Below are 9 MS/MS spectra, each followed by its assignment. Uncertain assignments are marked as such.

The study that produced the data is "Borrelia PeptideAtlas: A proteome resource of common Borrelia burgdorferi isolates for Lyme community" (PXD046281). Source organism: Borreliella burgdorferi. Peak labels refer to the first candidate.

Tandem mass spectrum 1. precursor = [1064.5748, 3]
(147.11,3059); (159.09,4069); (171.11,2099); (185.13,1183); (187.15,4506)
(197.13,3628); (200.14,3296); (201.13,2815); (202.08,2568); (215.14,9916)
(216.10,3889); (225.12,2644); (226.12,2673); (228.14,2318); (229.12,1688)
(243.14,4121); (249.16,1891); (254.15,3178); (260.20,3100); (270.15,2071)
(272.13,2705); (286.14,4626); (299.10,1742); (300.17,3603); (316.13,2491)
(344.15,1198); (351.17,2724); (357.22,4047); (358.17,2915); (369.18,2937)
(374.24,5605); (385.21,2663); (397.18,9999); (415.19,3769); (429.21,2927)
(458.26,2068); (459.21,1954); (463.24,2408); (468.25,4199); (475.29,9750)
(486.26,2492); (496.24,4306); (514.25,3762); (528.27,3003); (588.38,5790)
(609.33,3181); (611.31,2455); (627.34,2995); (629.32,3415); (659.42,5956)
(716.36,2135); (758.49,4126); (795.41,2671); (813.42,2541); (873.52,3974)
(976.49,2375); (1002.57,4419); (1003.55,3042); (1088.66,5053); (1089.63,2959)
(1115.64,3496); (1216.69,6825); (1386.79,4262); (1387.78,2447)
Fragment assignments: 147.11: y1, 260.20: y2, 374.24: y3, 475.29: y4, 588.38: y5, 659.42: y6, 758.49: y7, 873.52: y8, 1002.57: y9, 1115.64: y10, 1216.69: y11, 1386.79: y13, 243.14: b2, 415.19: b4, 514.25: b5, 627.34: b6, 813.42: b7, 976.49: b8, 357.22: y3-NH3, 458.26: y4-NH3, 225.12: b2-H2O, 397.18: b4-H2O, 496.24: b5-H2O, 609.33: b6-H2O, 795.41: b7-H2O, 215.14: a2, 486.26: a5, 171.11: int. LG, 185.13: int. AL, 200.14: int. NL-CO, 201.13: int. LS, 202.08: int. SN, 216.10: int. TN, 228.14: int. NL, 272.13: int. GDV, 286.14: int. LGD, 300.17: int. LW, 316.13: int. SNN, 344.15: int. EDV, 358.17: int. LED, 385.21: int. LGDV, 429.21: int. LSNN, 459.21: int. TLED, 463.24: int. LWY, 159.09: imm. W, 1003.55: y9 isotope, 1387.78: y13 isotope
Candidate peptides:
- ELGDVLWYLSSLSNNLGITLEDVALTNLK as its M+1 isotope (prob. 50%)
- ELGDVLWYLSSLSN(deam)NLGITLEDVALTNLK (prob. 20%)
- ELGDVLWYLSSLSNN(deam)LGITLEDVALTNLK (prob. 20%)
Observed mass: 3190.703 Da (M+1 peak)

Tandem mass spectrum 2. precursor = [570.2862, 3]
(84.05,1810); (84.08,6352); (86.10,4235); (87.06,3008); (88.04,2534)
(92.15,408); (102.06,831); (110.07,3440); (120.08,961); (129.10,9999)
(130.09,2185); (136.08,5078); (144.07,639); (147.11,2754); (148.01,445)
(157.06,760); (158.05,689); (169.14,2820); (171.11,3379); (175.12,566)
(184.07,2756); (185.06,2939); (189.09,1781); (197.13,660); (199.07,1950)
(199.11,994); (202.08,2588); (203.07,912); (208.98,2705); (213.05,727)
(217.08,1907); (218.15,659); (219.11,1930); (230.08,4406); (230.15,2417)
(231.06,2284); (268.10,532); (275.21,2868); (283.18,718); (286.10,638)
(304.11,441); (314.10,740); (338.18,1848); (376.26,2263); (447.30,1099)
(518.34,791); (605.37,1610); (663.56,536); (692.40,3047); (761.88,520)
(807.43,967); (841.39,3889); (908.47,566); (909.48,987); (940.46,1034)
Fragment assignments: nothing assigned
Candidate peptides: no reliable match
Observed mass: 1707.837 Da

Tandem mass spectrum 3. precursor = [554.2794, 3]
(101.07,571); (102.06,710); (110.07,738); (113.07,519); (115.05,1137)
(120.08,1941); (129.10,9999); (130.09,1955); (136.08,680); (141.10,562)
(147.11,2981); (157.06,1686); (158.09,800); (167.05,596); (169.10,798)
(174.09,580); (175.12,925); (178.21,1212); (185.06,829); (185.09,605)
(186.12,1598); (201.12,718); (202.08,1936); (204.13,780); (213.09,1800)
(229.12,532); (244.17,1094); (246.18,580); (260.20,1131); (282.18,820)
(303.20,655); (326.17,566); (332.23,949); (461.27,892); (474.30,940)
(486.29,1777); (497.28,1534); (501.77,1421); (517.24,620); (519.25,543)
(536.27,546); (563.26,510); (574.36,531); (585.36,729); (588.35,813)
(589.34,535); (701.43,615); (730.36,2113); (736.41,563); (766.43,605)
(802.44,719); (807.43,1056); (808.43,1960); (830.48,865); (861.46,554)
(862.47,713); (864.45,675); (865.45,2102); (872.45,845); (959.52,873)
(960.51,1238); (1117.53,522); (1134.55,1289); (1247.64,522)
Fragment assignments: nothing assigned
Candidate peptides: unidentified
Observed mass: 1659.816 Da

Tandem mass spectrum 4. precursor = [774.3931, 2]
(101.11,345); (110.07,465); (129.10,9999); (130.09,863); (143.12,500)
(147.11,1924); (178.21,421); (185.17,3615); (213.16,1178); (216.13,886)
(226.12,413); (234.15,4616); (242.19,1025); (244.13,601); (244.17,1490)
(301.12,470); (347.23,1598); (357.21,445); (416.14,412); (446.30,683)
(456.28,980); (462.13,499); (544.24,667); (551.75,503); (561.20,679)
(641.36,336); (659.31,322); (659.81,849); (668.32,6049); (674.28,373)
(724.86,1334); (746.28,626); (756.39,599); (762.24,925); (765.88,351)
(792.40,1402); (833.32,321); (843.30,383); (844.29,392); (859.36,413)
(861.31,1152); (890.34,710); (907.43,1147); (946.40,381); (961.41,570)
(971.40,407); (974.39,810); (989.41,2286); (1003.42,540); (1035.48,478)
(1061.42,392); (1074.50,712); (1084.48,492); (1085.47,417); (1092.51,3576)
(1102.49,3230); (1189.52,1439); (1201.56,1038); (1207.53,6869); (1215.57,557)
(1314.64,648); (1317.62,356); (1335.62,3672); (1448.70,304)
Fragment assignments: nothing assigned
Candidate peptides: no reliable match
Observed mass: 1546.772 Da

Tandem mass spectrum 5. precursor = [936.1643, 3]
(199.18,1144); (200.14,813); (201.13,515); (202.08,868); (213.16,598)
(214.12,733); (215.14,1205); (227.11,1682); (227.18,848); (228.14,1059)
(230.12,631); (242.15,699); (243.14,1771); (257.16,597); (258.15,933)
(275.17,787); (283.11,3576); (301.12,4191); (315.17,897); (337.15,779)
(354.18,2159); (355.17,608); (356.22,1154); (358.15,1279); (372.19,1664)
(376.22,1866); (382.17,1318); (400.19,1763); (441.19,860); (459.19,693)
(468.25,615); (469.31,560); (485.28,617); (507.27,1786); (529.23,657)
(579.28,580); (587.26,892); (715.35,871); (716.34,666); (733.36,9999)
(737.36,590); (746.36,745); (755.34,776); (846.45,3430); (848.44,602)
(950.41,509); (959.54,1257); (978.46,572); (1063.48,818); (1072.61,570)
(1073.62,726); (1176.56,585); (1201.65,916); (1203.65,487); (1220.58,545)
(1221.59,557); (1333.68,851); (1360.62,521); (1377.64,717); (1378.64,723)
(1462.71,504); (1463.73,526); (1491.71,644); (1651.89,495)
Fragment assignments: nothing assigned
Candidate peptides: none found
Observed mass: 2805.471 Da

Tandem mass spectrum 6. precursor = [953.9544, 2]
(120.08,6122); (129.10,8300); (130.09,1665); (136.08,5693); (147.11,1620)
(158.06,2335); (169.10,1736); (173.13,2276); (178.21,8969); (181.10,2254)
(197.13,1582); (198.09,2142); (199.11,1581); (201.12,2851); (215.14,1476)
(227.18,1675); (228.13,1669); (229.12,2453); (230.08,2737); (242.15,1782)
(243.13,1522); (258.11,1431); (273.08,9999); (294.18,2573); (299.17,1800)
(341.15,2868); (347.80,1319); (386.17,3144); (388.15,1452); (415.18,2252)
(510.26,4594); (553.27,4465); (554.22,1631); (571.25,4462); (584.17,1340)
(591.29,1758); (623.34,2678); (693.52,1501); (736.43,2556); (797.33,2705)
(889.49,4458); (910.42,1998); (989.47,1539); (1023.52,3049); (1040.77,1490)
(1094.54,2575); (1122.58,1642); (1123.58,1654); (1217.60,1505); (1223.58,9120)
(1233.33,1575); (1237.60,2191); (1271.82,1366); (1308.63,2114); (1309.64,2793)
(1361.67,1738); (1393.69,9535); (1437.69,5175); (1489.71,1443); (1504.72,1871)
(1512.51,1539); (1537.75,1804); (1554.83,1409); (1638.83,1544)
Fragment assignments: 147.11: y1, 294.18: y2, 510.26: y4, 623.34: y5, 736.43: y6, 1094.54: y9, 1223.58: y10, 1393.69: y12, 129.10: y1-H2O, 130.09: y1-NH3, 1504.72: y13-NH3, 299.17: int. LQG, 415.18: int. GIED, 120.08: imm. F
Candidate peptides:
- (ac)-N(deam)DLQGIEDNEILSEFK (prob. 99%)
Mods: acetylation on the N-terminus and deamidation on N1
Cleavages seen: 8 of 15
Observed mass: 1905.894 Da

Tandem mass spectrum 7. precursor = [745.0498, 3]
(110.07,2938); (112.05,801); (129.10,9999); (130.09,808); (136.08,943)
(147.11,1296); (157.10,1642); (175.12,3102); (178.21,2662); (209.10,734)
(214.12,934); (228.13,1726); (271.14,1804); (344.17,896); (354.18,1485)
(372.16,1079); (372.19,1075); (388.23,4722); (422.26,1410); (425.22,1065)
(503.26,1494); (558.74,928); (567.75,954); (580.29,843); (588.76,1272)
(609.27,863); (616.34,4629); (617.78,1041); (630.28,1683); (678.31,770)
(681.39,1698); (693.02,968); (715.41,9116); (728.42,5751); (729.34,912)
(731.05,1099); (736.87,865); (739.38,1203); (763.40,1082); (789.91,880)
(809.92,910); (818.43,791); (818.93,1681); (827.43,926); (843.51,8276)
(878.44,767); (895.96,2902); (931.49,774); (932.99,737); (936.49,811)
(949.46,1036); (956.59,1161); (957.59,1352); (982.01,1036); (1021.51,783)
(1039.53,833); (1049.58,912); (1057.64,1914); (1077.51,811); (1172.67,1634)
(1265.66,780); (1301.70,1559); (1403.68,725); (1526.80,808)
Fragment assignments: 175.12: y1, 388.23: y3, 503.26: y4, 616.34: y5, 715.41: y6, 843.51: y7, 422.26: y7 2+, 956.59: y8, 1057.64: y9, 1172.67: y10, 1301.70: y11, 763.40: y13 2+, 827.43: y14 2+, 895.96: y15 2+, 931.49: y16 2+, 982.01: y17 2+, 1039.53: y18 2+, 588.76: b10 2+, 818.43: y14-H2O 2+, 818.93: y14-NH3 2+, 630.28: b11-H2O 2+, 1021.51: b18-NH3 2+, 739.38: parent-NH3 3+, 209.10: int. AH, 214.12: int. NV, 110.07: imm. H, 957.59: y8 isotope
Candidate peptides:
- (ac)-LN(deam)TAHQSHEDTIKVIDNVR (prob. 90%)
Mods: acetylation on the N-terminus and deamidation on N2
Cleavages seen: 16 of 18
Observed mass: 2232.128 Da

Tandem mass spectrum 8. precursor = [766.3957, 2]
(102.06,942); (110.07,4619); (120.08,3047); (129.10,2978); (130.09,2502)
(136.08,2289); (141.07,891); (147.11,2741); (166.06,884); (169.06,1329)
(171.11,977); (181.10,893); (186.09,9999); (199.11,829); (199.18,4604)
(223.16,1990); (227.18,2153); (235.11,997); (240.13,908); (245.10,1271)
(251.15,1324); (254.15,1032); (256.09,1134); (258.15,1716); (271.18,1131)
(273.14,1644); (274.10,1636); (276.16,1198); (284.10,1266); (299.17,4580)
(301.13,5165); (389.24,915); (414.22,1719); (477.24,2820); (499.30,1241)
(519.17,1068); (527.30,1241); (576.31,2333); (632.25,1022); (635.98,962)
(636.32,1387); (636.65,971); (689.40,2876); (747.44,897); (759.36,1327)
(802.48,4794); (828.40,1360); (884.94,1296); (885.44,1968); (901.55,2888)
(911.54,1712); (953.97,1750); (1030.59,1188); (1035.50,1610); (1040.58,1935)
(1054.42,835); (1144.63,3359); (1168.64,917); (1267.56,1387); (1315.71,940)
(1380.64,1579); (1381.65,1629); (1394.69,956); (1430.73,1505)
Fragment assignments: 477.24: y5, 576.31: y6, 689.40: y7, 802.48: y8, 901.55: y9, 1030.59: y10, 1144.63: y11, 274.10: b3, 141.07: b2-H2O, 256.09: b3-H2O, 102.06: imm. E
Candidate peptides:
- ASDINEVILVGGSTR as its M+1 isotope (prob. 55%)
- ASDIN(deam)EVILVGGSTR (prob. 30%)
Observed mass: 1530.777 Da (M+1 peak)

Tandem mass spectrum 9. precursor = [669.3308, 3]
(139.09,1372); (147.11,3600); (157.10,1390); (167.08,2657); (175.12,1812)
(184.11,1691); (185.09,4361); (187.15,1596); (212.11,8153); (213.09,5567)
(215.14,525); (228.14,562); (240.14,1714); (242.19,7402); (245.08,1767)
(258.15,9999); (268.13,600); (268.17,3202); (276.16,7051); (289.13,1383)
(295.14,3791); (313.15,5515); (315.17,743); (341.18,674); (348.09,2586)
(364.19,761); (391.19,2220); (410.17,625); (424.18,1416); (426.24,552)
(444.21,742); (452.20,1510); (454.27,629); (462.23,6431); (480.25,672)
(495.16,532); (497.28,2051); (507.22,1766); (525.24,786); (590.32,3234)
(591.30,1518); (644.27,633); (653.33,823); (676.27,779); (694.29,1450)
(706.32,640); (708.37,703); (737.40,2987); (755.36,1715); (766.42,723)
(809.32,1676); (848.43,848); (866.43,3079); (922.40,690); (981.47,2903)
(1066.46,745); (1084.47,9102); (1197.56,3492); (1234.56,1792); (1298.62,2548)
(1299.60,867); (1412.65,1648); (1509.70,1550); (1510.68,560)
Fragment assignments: nothing assigned
Candidate peptides: unassigned
Observed mass: 2004.971 Da